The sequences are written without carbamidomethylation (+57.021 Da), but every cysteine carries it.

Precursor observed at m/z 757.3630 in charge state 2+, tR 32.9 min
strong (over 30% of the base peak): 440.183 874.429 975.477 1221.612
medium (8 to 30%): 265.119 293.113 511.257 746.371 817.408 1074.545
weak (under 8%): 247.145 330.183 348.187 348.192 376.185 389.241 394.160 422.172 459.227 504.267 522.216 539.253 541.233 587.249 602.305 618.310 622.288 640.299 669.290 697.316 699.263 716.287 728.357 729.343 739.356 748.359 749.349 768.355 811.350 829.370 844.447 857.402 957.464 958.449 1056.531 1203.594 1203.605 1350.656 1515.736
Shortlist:
1) YEFVTGAQNDEIK, secure
Precursor error: +1.2 ppm
Bond coverage: 10 of 12
Measured neutral mass: 1512.711 Da
Ions assigned: int FV 247.15, a2 265.12, b2 293.11, int FVT-H2O 330.18, int FVT 348.19, int EFV 376.19, y3 389.24, b3-H2O 422.17, b3 440.18, y4 504.27, a4 511.26, b4 539.25, y11-H2O++ 602.31, y5 618.31, b5-H2O 622.29, b5 640.30, b6 697.32, y6-H2O 728.36, y6-NH3 729.34, y6 746.37, prec-H2O++ 748.36, b7 768.36, y7 817.41, y8-NH3 857.40, y8 874.43, y9-H2O 957.46, y9-NH3 958.45, y9 975.48, y10-H2O 1056.53, y10 1074.55, y11-H2O 1203.61, y11 1221.61, y12 1350.66

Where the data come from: The sample was prepared from Chryseobacterium nematophagum. Experimental condition: material: culture supernatant (secreted proteins); genotype: wild type; time: overnight culture; extract: TCA precipitation. Protein cleavage by trypsin. The peptides were measured on timsTOF HT.